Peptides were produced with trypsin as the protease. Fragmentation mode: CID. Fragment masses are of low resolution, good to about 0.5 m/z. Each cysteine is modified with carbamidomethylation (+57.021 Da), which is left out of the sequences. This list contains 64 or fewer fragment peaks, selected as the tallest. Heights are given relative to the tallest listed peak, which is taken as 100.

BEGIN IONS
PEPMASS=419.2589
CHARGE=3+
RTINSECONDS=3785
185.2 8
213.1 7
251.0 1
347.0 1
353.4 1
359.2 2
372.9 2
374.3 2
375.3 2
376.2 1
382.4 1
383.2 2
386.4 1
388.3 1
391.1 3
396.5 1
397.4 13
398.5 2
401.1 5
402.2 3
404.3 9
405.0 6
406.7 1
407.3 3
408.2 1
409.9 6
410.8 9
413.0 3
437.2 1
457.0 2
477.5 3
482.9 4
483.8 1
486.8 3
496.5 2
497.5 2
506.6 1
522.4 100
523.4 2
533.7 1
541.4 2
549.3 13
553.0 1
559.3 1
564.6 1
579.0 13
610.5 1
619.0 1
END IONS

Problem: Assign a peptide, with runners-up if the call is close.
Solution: VLAVKLEELNK
P(correct): 99%
Also possible: none close

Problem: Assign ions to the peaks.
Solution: 486.8 [y_8++]; 522.4 [y_9++]; 579.0 [y_10++]; 213.1 [b_2+]; 185.2 [a_2+]